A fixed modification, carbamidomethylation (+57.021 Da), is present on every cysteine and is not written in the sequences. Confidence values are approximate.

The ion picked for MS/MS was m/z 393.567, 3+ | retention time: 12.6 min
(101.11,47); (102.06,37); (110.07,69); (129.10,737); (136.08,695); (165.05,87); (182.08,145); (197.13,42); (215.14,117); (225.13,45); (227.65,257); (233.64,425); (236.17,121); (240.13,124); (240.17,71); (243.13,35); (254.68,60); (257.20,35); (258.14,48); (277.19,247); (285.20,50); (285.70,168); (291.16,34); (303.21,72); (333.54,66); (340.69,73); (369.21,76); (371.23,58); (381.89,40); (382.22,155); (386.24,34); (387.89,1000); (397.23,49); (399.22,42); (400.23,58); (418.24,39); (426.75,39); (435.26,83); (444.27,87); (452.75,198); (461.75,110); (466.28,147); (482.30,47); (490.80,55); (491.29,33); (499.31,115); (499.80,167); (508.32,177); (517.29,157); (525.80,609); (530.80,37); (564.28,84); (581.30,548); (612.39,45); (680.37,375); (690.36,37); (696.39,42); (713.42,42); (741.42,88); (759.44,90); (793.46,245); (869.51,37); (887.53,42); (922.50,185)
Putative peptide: KKEIVDRKY (confidence 99%)
PTMs: none | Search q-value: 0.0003 | Protein: Myelin-associated oligodendrocyte basic protein (MOBP, Q13875) | Protein positions: 36-44 | Cleavage: one end was not made by the enzyme | Stretches of unproven order: none
Fragment assignments: y1 +Y 182.08, y3 +RK 466.28, y3^2+ 233.64, y4 +D 581.30, y4^2+ 291.16, y5 +V 680.37, y5^2+ 340.69, y6 +I 793.46, y6^2+ 397.23, y7 +E 922.50, y7^2+ 461.75, y8^2+ +K 525.80, b2 +KK 257.20, b2^2+ 129.10, b3 +E 386.24, b6 +IVD 713.42, b7 +R 869.51, b7^2+ 435.26, b8^2+ +K 499.31, y3-17^2+ 225.13, y4-17 564.28, y7-18^2+ 452.75, y8-17^2+ 517.29, b2-17 240.17, b3-17 369.21, b4-17 482.30, b6-17 696.39, b7-17^2+ 426.75, b8-17^2+ 490.80, a1 101.11, precursor-17^3+ 387.89, internal EI-28 215.14, internal KE-18 240.13, internal EI 243.13, internal KE 258.14, internal RK 285.20, internal KEI 371.23, internal DRK 400.23, immonium E 102.06, immonium Y 136.08

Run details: Sample source (organism): Homo sapiens. Peptides were generated by digestion with chymotrypsin. Run on Q Exactive Plus, fragmented with HCD.